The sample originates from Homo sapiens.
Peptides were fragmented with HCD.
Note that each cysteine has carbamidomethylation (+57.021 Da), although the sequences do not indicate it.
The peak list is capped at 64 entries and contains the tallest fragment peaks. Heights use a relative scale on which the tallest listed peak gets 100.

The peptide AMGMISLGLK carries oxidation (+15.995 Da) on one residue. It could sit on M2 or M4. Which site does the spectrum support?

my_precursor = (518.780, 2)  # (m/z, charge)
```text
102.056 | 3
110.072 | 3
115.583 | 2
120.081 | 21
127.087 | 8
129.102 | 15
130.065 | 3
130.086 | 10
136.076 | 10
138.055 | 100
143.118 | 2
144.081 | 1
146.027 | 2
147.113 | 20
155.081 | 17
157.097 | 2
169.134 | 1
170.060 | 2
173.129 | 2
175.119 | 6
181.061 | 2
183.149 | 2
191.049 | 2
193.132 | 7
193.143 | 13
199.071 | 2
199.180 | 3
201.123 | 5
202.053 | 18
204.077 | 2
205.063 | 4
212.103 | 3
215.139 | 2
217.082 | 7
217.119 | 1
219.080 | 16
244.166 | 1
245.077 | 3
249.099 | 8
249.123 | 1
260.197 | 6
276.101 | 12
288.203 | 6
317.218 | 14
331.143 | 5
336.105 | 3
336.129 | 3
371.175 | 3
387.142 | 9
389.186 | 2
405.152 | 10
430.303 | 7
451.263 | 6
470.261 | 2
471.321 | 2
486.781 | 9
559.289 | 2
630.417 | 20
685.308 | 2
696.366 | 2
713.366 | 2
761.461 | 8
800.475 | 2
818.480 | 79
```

Localization to M2 is in line with b2 at 219.080, b3 at 276.101 and y8 at 818.480; localization to M4 is not. The answer is M2, corresponding to AM[Oxidation]GMISLGLK.

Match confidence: very strong
Peak assignments: y1 147.113 | y2 260.197 | y3 317.218 | y4 430.303 | y6 630.417 | y7 761.461 | y8 818.480 | b2 219.080 | b3 276.101 | y1-H2O 129.102 | y1-NH3 130.086 | y8-H2O 800.475 | b2-CH4SO 155.081 | b3-CH4SO 212.103 | b8-CH4SO 713.366 | precursor-CH4SO^2 486.781 | int M[Oxidation]GM 336.105 | int GMIS 389.186